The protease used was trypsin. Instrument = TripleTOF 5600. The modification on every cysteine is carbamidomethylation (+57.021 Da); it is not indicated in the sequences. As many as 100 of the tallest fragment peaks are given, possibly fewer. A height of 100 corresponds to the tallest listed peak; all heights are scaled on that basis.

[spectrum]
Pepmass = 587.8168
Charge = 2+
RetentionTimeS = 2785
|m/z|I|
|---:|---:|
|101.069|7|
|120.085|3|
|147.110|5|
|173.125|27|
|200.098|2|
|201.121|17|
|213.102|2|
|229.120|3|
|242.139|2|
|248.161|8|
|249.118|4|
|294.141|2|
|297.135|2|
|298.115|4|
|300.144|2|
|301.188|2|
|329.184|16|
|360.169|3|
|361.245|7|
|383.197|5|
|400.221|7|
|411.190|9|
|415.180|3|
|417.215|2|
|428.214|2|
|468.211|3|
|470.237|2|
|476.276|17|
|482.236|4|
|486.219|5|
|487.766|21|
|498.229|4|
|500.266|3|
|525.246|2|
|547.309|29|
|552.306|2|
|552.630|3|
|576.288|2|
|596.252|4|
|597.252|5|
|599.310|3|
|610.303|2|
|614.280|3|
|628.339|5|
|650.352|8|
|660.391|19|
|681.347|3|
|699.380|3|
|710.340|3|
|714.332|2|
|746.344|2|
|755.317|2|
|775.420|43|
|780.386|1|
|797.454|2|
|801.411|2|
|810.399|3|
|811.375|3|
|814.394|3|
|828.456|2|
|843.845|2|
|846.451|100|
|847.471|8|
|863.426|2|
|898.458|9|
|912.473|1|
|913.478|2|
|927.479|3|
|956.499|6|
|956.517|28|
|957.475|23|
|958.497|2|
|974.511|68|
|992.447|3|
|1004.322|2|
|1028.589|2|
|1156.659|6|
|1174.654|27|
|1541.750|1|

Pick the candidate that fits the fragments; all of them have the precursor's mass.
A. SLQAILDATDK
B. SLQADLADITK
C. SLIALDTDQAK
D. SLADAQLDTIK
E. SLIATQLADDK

Answer B: SLQADLADITK. Compare the matched b and y ions: 7 for A, 16 for B, 4 for C, 7 for D and 3 for E.

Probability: 99%
Peak labels: [(173.125, "a2"), (201.121, "b2"), (229.120, "internal DL"), (248.161, "y2"), (301.188, "a3"), (329.184, "b3"), (361.245, "y3"), (383.197, "b4-NH3"), (400.221, "b4"), (415.180, "internal DLAD"), (428.214, "internal LQAD"), (476.276, "y4"), (487.766, "y9^2"), (498.229, "b5-NH3"), (547.309, "y5"), (628.339, "b6"), (660.391, "y6"), (681.347, "b7-H2O"), (699.380, "b7"), (775.420, "y7"), (814.394, "b8"), (828.456, "y8-H2O"), (846.451, "y8"), (927.479, "b9"), (956.499, "y9-H2O"), (957.475, "y9-NH3"), (974.511, "y9")]